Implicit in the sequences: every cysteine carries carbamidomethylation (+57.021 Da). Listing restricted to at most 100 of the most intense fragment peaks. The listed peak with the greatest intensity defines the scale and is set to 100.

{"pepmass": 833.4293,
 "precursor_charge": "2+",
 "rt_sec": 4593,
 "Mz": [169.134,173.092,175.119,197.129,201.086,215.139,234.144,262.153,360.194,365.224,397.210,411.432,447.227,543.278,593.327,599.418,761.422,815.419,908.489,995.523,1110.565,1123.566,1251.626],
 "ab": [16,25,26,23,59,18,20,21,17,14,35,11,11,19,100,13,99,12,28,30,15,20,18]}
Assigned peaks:
ion	m/z
y2 +SK	234.144
y3 +Y	397.210
y5 +PV	593.327
y7 +PA	761.422
y8 +F	908.489
y9 +S	995.523
y11 +GA	1123.566
y13 +GA	1251.626
b2 +AE	201.086
b6	543.278
a2	173.092
PV-CO internal	169.134
PV internal	197.129
IT internal	215.139
PVY internal	360.194
PVYS internal	447.227
Leading candidate: AEITGAGASFPAPVYSK
Est. probability: 0.99
Lower-ranked matches: -
PTMs: none
Molecular formula: C76H116N18O24
Calculated monoisotopic mass: 1664.8410 Da
Error: +1.8 ppm
Matched intensity: 83%
Bonds covered: 9 of 16
From protein: Phosphate-binding protein PstS (pstS, Q1LLB2)
Residues: 23-39
Species: Cupriavidus metallidurans
Neutral mass: 1664.844 Da
Cleavage: one end was not made by the enzyme
Order taken from the database: A1-E2, I3-T4, G5-A6, G7-A8, P11-A12, P13-V14, S16-K17

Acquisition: Sample source (organism): Cupriavidus metallidurans CH34. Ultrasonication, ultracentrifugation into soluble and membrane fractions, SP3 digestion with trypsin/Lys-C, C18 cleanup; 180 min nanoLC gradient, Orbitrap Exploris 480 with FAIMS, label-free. Sample conditions: medium: Tris-buffered mineral salt medium with sodium gluconate. Digestion of the proteins employed trypsin. The instrument in this experiment was Orbitrap Exploris 480; ions were fragmented by HCD.